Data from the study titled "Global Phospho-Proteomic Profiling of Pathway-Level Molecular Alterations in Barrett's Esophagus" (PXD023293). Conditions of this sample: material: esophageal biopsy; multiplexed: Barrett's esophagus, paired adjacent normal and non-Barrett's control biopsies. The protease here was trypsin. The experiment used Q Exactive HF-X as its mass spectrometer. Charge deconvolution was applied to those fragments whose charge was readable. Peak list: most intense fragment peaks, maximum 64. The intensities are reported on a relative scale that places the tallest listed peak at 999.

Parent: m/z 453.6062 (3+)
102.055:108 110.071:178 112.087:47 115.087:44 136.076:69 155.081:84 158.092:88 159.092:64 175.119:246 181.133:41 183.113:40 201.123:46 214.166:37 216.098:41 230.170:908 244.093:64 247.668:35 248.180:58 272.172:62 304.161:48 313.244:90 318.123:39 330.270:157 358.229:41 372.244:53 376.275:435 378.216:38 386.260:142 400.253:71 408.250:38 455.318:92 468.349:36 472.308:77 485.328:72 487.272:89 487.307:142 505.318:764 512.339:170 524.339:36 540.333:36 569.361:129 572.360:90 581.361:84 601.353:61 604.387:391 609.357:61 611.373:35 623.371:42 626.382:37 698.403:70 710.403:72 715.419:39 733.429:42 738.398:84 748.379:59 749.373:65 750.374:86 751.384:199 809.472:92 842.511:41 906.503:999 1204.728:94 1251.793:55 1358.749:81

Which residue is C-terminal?
Lysine (K)

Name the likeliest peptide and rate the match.
GPK[+229.1629]NEVEK[+229.1629]
Confidence in the match: firm

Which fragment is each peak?
m/z 376.275: y1
m/z 505.318: y2
m/z 604.387: y3
m/z 733.429: y4
m/z 1204.728: y6
m/z 155.081: b2
m/z 512.339: b3
m/z 626.382: b4
m/z 378.216: b5++
m/z 487.307: y2-H2O
m/z 715.419: y4-H2O
m/z 247.668: b3-H2O++
m/z 609.357: b4-NH3
m/z 738.398: b5-NH3
m/z 569.361: internal-PK[+229.1629]N
m/z 601.353: internal-K[+229.1629]NE
m/z 698.403: internal-PK[+229.1629]NE
m/z 102.055: immonium E
m/z 230.170: whole tag

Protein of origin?
Vigilin (HDLBP, Q00341), residues 558 to 565.

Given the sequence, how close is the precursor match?
We calculate m/z 453.6063, so the error is -0.2 ppm.

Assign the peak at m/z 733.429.
The ion y4 gives the peak at m/z 733.429; it corresponds to the last 4 residues (EVEK), charge 1+.